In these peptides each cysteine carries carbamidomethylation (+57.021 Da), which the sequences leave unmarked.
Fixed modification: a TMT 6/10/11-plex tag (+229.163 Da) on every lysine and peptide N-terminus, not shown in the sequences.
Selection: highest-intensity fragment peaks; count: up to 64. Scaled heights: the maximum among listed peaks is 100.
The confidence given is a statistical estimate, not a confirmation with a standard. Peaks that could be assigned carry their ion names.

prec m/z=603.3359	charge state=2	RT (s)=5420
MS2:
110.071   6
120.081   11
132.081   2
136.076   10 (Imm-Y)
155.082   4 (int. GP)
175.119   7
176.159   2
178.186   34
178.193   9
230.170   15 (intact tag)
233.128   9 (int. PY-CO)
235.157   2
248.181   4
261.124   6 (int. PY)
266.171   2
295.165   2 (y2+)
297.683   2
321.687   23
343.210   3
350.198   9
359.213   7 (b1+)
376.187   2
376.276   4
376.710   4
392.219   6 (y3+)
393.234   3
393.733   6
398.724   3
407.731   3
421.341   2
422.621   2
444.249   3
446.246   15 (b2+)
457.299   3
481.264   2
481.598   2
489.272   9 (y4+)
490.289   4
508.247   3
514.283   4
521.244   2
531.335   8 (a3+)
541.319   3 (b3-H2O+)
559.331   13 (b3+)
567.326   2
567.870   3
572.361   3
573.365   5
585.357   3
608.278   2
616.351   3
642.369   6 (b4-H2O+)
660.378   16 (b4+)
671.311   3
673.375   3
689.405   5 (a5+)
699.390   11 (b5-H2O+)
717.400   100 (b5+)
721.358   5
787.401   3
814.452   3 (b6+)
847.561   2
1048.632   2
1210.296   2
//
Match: ESLTGPPYL (99%)
Elemental formula: C53[13C]4H89N10[15N]O17 | Theoretical neutral mass: 1204.6542 Da | Backbone bonds with an ion: 7 of 8 | Protein match: N-alpha-acetyltransferase 38, NatC auxiliary subunit (NAA38, Q9BRA0) | Location: 117-125 | Precursor neutral mass: 1204.657 Da

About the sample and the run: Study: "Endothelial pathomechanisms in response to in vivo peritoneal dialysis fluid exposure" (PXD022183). organism=Homo sapiens. Enzyme: trypsin. Instrument and fragmentation method: Q Exactive, HCD.